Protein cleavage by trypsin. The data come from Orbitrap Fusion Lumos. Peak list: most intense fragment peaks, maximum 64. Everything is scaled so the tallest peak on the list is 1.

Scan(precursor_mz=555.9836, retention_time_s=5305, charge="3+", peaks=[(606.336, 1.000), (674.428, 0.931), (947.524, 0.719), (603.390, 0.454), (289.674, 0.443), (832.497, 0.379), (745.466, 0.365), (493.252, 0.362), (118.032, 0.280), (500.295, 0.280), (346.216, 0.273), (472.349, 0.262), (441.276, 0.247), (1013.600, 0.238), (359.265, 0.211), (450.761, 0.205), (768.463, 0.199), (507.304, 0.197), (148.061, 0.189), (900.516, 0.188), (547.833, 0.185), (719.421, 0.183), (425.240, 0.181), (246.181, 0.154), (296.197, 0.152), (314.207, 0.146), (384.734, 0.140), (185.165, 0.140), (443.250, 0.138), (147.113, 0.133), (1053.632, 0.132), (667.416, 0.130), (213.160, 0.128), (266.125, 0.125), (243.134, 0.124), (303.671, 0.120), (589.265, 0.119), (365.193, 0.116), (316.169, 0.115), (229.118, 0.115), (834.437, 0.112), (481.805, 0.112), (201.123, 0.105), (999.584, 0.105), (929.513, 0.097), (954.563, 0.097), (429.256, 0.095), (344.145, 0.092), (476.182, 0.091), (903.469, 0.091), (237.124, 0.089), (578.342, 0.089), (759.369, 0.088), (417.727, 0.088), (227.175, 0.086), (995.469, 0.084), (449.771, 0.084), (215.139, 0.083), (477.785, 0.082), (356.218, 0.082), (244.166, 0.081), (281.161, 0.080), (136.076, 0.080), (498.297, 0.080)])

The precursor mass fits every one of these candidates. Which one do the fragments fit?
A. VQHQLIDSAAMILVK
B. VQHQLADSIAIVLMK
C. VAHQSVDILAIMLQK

(A)

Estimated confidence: 99%
Peak labels: 147.113 -> y1+; 185.165 -> int. LV-CO; 201.123 -> int. ID-CO; 213.160 -> int. LV; 227.175 -> int. LI; 229.118 -> int. ID; 246.181 -> y2+; 266.125 -> int. QH; 303.671 -> b5++; 316.169 -> int. AMI; 359.265 -> y3+; 365.193 -> b3+; 417.727 -> b7++; 429.256 -> int. AMIL; 472.349 -> y4+; 493.252 -> b4+; 578.342 -> y11-H2O++; 603.390 -> y5+; 606.336 -> b5+; 674.428 -> y6+; 719.421 -> b6+; 745.466 -> y7+; 832.497 -> y8+; 903.469 -> b8-H2O+; 929.513 -> y9-H2O+; 947.524 -> y9+